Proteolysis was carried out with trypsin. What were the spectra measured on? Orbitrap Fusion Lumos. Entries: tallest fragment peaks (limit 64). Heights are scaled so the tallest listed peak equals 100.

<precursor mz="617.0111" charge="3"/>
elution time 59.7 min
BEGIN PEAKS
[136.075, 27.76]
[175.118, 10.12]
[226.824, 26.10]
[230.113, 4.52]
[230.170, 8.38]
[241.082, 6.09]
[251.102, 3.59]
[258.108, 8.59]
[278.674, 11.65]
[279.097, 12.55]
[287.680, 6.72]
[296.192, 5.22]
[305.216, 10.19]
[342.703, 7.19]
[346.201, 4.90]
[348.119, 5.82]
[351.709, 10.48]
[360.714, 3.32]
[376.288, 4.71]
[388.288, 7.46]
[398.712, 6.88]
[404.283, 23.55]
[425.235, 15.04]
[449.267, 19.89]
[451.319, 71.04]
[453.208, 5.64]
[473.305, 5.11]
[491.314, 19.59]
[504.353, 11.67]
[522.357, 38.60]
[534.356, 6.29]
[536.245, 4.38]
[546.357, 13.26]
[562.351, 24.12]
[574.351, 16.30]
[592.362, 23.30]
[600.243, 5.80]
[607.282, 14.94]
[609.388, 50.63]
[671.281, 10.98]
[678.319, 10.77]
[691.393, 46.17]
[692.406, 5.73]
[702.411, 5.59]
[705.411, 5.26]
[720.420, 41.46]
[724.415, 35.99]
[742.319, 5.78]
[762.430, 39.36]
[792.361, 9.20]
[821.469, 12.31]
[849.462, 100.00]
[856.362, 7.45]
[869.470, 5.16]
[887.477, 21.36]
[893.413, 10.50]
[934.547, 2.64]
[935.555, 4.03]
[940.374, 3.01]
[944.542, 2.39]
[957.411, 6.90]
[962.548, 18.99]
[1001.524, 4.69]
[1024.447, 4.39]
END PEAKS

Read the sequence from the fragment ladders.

The precursor at m/z 617.0111 with charge 3+ has a neutral mass of 1848.011 Da.

y ions in order from the C-terminus, measured from water plus a proton (19.018):
y1 451.319: +432.301 = K(+304.21)
y2 522.357: +71.038 = A
y3 609.388: +87.031 = S
y4 724.415: +115.027 = D
y5 887.477: +163.062 = Y
MH+ exceeds the last y ion by 961.54, corresponding to an open gap

Beginning at a proton (1.007), read the b ions from the N-terminus:
b1 404.283: +403.276 = V with the terminal +304.21
b2 491.314: +87.031 = S
b3 592.362: +101.048 = T
b4 720.420: +128.058 = Q
b5 849.462: +129.042 = E
b6 962.548: +113.086 = L/I

Match = (tmtpro)-VSTQEIYDSAK(tmtpro), mass (calc.) = 1848.013 Da. The mass differences alone cannot distinguish L from I.

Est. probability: 0.99
Labelled peaks: 849.46 = b5; 451.32 = y1; 609.39 = y3; 720.42 = b4; 522.36 = y2; 724.42 = y4; 136.08 = imm Y; 404.28 = b1; 592.36 = b3; 887.48 = y5; 491.31 = b2; 962.55 = b6; 574.35 = b3-H2O; 279.10 = internal YD; 821.47 = a5; 305.22 = tag ion; 258.11 = internal QE; 702.41 = b4-H2O; 296.19 = y3-H2O^2+; 869.47 = y5-H2O; 473.31 = b2-H2O; 376.29 = a1; 230.11 = internal TQ; 251.10 = internal YD-CO; 934.55 = a6; 944.54 = b6-H2O
Likely also present: (tmtpro)-GSIEAMTNAAM(ox)YDR, charge 3, m/z 617.30; its peaks: 175.12 = y1; 449.27 = b2; 453.21 = y3; 562.35 = b3; 600.24 = y4; 671.28 = y5; 691.39 = b4; 742.32 = y6; 762.43 = b5; 856.36 = y7; 957.41 = y8